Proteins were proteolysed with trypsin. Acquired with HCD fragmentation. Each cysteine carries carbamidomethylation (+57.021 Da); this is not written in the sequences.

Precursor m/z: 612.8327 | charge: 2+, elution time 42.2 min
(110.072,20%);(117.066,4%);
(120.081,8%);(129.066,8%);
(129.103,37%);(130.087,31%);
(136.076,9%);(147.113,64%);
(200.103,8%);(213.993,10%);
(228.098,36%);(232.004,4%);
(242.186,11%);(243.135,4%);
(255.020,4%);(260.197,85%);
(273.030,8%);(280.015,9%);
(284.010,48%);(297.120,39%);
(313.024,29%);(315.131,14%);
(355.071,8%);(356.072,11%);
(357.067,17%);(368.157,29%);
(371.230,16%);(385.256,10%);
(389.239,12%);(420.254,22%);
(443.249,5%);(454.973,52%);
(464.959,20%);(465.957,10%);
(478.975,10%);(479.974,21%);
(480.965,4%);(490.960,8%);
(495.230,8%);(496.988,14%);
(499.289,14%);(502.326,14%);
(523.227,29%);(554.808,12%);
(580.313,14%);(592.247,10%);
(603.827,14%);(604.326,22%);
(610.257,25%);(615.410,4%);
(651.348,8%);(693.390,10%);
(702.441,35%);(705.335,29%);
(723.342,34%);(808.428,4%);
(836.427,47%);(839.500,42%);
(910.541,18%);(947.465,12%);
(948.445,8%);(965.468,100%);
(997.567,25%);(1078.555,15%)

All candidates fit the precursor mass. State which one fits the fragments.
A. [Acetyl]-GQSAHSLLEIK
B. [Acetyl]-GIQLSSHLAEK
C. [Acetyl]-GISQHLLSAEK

[Acetyl]-GQSAHSLLEIK, choice A. A count of matched b and y ions gives 19 for A, 2 for B and 2 for C.

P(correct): 99%
Fragment assignments: 147.11 y1, 260.20 y2, 389.24 y3, 502.33 y4, 615.41 y5, 702.44 y6, 839.50 y7, 420.25 y7^2, 910.54 y8, 997.57 y9, 499.29 y9^2, 228.10 b2, 315.13 b3, 523.23 b5, 610.26 b6, 723.34 b7, 836.43 b8, 965.47 b9, 1078.56 b10, 129.10 y1-H2O, 130.09 y1-NH3, 242.19 y2-H2O, 371.23 y3-H2O, 554.81 y10-NH3^2, 297.12 b3-H2O, 368.16 b4-H2O, 592.25 b6-H2O, 705.34 b7-H2O, 947.47 b9-H2O, 948.45 b9-NH3, 200.10 a2, 495.23 a5, 808.43 a8, 603.83 precursor-H2O^2, 604.33 precursor-NH3^2, 243.14 int LE, 443.25 int SLLE, 110.07 immonium H